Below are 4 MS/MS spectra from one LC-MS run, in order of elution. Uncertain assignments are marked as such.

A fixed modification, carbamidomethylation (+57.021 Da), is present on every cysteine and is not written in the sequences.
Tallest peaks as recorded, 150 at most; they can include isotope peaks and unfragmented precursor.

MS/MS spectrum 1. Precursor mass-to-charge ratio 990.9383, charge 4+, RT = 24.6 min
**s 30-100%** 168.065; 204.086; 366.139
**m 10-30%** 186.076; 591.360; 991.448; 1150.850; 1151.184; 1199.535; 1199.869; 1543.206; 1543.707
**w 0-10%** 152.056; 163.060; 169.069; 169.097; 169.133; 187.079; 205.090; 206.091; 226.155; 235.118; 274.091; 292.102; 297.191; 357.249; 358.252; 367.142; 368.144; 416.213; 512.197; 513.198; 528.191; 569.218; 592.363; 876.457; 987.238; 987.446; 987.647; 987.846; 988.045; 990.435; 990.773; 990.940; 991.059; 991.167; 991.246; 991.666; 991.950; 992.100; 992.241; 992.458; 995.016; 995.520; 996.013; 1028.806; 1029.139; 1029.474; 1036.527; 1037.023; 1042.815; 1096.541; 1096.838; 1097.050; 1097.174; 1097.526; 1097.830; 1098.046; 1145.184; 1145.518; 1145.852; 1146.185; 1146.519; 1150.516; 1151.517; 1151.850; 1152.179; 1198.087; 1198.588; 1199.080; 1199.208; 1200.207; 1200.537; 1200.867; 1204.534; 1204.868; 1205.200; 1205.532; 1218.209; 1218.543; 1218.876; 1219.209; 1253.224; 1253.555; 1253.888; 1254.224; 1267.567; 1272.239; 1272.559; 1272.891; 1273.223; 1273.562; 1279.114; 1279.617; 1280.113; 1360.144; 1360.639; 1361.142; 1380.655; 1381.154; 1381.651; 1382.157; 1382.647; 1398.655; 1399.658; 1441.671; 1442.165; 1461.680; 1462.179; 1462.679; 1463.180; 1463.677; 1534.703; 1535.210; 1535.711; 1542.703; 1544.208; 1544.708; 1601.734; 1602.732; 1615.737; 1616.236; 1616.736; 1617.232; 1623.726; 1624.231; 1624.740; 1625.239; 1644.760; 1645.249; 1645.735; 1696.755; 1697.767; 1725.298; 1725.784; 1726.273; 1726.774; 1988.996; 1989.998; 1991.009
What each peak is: 168.065 (ox HexNAc-2H2O), 169.069 (ox HexNAc-2H2O isotope), 169.097 (b2), 186.076 (ox HexNAc-H2O), 187.079 (ox HexNAc-H2O isotope), 204.086 (ox HexNAc), 205.090 (ox HexNAc isotope), 206.091 (ox HexNAc 2nd isotope), 226.155 (PK internal), 235.118 (PH internal), 297.191 (b3), 357.249 (y3), 358.252 (y3 isotope), 366.139 (ox HexHexNAc), 367.142 (ox HexHexNAc isotope), 368.144 (ox HexHexNAc 2nd isotope), 512.197 (ox HexHexNAcFuc), 513.198 (ox HexHexNAcFuc isotope), 528.191 (ox Hex2HexNAc), 591.360 (y5), 592.363 (y5 isotope), 876.457 (y8-H2O), 990.940 (parent++++), 995.016 (Y0++), 995.520 (Y0++ isotope), 996.013 (Y0++ 2nd isotope), 1096.541 (Y1++), 1097.050 (Y1++ isotope), 1198.087 (Y2++), 1198.588 (Y2++ isotope), 1199.080 (Y2++ 2nd isotope), 1279.114 (Y3++), 1279.617 (Y3++ isotope), 1280.113 (Y3++ 2nd isotope), 1360.144 (Y4++), 1360.639 (Y4++ isotope), 1361.142 (Y4++ 2nd isotope), 1380.655 (b13-H2O), 1381.651 (b13-H2O isotope), 1382.647 (b13-H2O 2nd isotope), 1398.655 (b13), 1399.658 (b13 isotope), 1615.737 (b15-NH3), 1616.736 (b15-NH3 isotope)
Peptide call: APKPVEMVEN[Glycan:HexNAc5Hex5Fuc1]STDPHPIK
Confidence in the match: probable, 90%
Not ruled out: none close

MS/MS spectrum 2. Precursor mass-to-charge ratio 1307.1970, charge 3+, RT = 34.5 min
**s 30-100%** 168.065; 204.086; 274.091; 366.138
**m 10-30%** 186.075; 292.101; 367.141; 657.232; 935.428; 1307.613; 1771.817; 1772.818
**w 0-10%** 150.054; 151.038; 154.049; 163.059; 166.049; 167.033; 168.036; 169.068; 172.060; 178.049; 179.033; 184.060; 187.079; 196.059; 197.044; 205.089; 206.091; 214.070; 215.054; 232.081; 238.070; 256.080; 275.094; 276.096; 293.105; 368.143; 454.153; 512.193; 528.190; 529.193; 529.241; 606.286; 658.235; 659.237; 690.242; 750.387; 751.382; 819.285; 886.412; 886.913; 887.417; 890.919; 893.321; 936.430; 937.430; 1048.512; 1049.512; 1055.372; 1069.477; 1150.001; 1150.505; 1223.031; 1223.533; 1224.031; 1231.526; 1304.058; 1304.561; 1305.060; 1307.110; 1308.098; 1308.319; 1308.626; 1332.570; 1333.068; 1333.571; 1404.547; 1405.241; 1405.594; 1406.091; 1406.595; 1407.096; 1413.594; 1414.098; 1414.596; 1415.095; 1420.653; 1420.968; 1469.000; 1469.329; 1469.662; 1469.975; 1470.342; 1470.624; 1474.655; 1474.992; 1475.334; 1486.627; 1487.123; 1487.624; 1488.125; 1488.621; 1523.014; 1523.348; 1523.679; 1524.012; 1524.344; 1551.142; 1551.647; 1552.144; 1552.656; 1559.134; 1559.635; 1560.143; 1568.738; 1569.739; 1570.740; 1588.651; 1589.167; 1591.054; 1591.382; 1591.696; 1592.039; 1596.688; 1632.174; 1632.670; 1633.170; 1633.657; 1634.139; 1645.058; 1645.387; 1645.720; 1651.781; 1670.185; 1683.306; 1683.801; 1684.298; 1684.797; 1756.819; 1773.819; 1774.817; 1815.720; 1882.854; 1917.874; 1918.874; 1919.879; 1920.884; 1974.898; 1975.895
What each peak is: 168.065 (ox HexNAc-2H2O), 169.068 (ox HexNAc-2H2O isotope), 186.075 (ox HexNAc-H2O), 187.079 (ox HexNAc-H2O isotope), 204.086 (ox HexNAc), 205.089 (ox HexNAc isotope), 206.091 (ox HexNAc 2nd isotope), 274.091 (ox NeuAc-H2O), 275.094 (ox NeuAc-H2O isotope), 276.096 (ox NeuAc-H2O 2nd isotope), 292.101 (ox NeuAc), 293.105 (ox NeuAc isotope), 366.138 (ox HexHexNAc), 367.141 (ox HexHexNAc isotope), 368.143 (ox HexHexNAc 2nd isotope), 512.193 (ox HexHexNAcFuc), 528.190 (ox Hex2HexNAc), 529.193 (ox Hex2HexNAc isotope), 529.241 (PTMAQ internal), 606.286 (y5), 657.232 (ox HexHexNAcNeuAc), 658.235 (ox HexHexNAcNeuAc isotope), 659.237 (ox HexHexNAcNeuAc 2nd isotope), 886.412 (Y1++), 886.913 (Y1++ isotope), 887.417 (Y1++ 2nd isotope), 935.428 (y8), 936.430 (y8 isotope), 937.430 (y8 2nd isotope), 1048.512 (y9), 1049.512 (y9 isotope), 1150.001 (Y4++), 1150.505 (Y4++ isotope), 1405.594 (b13-NH3), 1406.595 (b13-NH3 isotope), 1568.738 (Y0), 1569.739 (Y0 isotope), 1570.740 (Y0 2nd isotope), 1771.817 (Y1), 1772.818 (Y1 isotope), 1773.819 (Y1 2nd isotope), 1774.817 (Y1 3rd isotope), 1917.874 (Y1+Fuc), 1918.874 (Y1+Fuc isotope), 1919.879 (Y1+Fuc 2nd isotope), 1920.884 (Y1+Fuc 3rd isotope), 1974.898 (Y2), 1975.895 (Y2 isotope)
Peptide call: AFN[Glycan:HexNAc4Hex5Fuc1NeuAc2]STLPTMAQMEK
Confidence in the match: probable, 90%
Not ruled out: none close

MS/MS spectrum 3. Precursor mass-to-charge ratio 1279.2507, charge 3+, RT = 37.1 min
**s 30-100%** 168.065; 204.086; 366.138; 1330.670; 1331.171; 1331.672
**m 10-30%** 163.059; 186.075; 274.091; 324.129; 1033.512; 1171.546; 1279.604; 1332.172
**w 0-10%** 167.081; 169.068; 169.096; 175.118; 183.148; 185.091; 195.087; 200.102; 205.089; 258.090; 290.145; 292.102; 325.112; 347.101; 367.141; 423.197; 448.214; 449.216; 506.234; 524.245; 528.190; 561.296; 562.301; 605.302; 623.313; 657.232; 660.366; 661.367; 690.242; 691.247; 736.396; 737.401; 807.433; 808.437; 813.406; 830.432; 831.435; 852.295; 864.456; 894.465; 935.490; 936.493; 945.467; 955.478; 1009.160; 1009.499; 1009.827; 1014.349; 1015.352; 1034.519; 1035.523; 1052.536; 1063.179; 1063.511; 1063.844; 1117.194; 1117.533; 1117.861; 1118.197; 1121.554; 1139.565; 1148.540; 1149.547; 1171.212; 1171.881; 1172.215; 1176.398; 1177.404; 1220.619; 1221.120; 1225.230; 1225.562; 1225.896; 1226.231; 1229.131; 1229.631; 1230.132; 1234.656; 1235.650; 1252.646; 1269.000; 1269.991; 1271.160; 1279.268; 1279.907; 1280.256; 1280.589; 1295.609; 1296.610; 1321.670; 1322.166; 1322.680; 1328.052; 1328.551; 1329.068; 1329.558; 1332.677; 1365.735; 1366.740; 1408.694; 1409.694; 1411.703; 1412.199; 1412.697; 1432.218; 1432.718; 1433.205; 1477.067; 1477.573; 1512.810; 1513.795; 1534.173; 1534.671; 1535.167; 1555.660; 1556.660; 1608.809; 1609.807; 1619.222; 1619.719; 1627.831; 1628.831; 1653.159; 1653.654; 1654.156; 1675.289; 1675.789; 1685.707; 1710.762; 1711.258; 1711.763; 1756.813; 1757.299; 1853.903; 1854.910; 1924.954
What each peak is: 168.065 (ox HexNAc-2H2O), 169.068 (ox HexNAc-2H2O isotope), 186.075 (ox HexNAc-H2O), 195.087 (b2), 204.086 (ox HexNAc), 205.089 (ox HexNAc isotope), 324.129 (b3), 366.138 (ox HexHexNAc), 367.141 (ox HexHexNAc isotope), 423.197 (b4), 506.234 (b5-H2O), 524.245 (b5), 528.190 (ox Hex2HexNAc), 605.302 (b6-H2O), 623.313 (b6), 736.396 (b7), 737.401 (b7 isotope), 807.433 (b8), 808.437 (b8 isotope), 813.406 (y8-NH3), 830.432 (y8), 831.435 (y8 isotope), 894.465 (b9), 945.467 (y9), 1009.160 (Y3+++), 1009.499 (Y3+++ isotope), 1009.827 (Y3+++ 2nd isotope), 1052.536 (b11), 1063.179 (Y4+++), 1063.511 (Y4+++ isotope), 1063.844 (Y4+++ 2nd isotope), 1117.194 (Y5+++), 1117.533 (Y5+++ isotope), 1117.861 (Y5+++ 2nd isotope), 1118.197 (Y5+++ 3rd isotope), 1121.554 (b12-H2O), 1139.565 (b12), 1229.131 (Y0++), 1229.631 (Y0++ isotope), 1230.132 (Y0++ 2nd isotope), 1252.646 (b13), 1330.670 (Y1++), 1331.171 (Y1++ isotope), 1331.672 (Y1++ 2nd isotope), 1332.172 (Y1++ 3rd isotope), 1365.735 (b14), 1366.740 (b14 isotope), 1432.218 (Y2++), 1432.718 (Y2++ isotope), 1512.810 (b15), 1627.831 (b16), 1628.831 (b16 isotope), 1675.289 (Y5++), 1675.789 (Y5++ isotope)
Peptide call: GHEVTVLASSASILFDPNNSSALK carrying about 1378 Da of N-glycan of unsettled composition
Confidence in the match: probable, 90%
Not ruled out: none close

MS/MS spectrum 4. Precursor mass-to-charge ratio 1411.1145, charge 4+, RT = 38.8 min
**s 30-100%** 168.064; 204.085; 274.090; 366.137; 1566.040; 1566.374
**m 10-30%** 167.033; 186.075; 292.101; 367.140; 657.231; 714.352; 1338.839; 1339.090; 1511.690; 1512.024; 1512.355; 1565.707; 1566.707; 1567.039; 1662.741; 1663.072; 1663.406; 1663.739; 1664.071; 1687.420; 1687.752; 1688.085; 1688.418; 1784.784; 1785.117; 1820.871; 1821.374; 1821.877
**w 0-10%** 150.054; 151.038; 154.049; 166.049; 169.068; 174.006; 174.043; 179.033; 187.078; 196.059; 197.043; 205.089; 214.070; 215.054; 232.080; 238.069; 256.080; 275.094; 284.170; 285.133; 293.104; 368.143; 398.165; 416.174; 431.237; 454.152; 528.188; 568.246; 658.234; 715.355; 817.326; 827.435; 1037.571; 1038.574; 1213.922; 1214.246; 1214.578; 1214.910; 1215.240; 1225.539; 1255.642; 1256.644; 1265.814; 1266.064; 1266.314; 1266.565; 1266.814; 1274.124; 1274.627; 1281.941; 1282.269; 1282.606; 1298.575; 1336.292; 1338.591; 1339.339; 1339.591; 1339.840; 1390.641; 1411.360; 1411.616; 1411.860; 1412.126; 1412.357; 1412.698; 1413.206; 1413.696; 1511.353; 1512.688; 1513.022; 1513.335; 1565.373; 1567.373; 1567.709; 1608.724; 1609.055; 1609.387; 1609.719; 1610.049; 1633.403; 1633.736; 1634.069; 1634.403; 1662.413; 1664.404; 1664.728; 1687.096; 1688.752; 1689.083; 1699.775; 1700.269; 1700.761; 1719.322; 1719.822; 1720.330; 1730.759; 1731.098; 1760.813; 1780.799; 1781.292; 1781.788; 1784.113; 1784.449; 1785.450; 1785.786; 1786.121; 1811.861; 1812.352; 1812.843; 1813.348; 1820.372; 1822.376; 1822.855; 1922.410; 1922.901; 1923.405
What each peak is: no ion series assigned
Peptide call: no peptide assigned

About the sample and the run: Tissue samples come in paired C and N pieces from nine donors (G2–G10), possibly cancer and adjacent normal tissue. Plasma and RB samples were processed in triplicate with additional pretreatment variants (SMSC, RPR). Enzyme: trypsin. The data were collected using HCD fragmentation.